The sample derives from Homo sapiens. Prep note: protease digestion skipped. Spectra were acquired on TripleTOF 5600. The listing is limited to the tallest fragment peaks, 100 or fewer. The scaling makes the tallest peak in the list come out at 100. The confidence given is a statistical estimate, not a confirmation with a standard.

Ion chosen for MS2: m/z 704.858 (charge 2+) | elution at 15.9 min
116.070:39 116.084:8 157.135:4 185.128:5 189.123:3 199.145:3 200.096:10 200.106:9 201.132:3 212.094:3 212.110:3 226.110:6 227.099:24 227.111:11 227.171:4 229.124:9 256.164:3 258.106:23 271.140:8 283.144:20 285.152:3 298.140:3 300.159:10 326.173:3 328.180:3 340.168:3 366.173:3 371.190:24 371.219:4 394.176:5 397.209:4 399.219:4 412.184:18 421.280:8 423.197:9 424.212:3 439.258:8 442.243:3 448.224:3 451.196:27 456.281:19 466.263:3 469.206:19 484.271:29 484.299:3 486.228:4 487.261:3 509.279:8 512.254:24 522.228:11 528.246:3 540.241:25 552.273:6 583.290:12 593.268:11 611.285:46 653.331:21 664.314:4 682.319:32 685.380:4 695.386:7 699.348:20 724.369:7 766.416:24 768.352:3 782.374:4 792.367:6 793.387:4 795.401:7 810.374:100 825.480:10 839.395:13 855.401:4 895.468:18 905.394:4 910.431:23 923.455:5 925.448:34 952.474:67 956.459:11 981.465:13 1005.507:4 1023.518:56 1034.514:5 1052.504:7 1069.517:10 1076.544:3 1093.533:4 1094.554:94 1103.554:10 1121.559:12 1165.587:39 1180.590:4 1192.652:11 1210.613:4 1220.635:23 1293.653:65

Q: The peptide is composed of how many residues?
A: The peptide has 16 residues.

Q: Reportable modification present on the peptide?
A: No, none.

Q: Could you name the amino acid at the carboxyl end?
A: Proline, i.e. P.

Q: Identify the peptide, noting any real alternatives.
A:
1. LAADLPGGAEGAAAQP, 99%

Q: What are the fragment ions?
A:
y10-H2O	810.37
b13	1094.55
b11	952.47
b15	1293.65
b12	1023.52
y1	116.07
b14	1165.59
y11	925.45
b5	484.27
b4	371.19
b9	766.42
y2-NH3	227.10
a5	456.28
int(PGGAEG)	469.21
int(PGGAE)	412.18
b10	895.47
int(ADL)	300.16
int(AQ)	200.11
int(AAQ)	271.14
b8	695.39
b2	185.13
a2	157.14
int(ADLP)	397.21
b12-H2O	1005.51
int(DLP)	326.17
b13-H2O	1076.54
b3	256.16
b5-H2O	466.26
y3-NH3	298.14

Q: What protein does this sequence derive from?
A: Solute carrier family 38 member 10 (SLC38A10, Q9HBR0), residues 937 to 952.

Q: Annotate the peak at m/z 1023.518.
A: The ion observed at m/z 1023.518 is b12. It represents the first 12 residues (LAADLPGGAEGA), charge 1+.

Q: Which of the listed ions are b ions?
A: b2, b3, b4, b5, b8, b9, b10, b11, b12, b13, b14 and b15.

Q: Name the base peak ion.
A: m/z: 810.374 | Ion: y10-H2O | Description: the last 10 residues (GGAEGAAAQP), charge 1+ after loss of water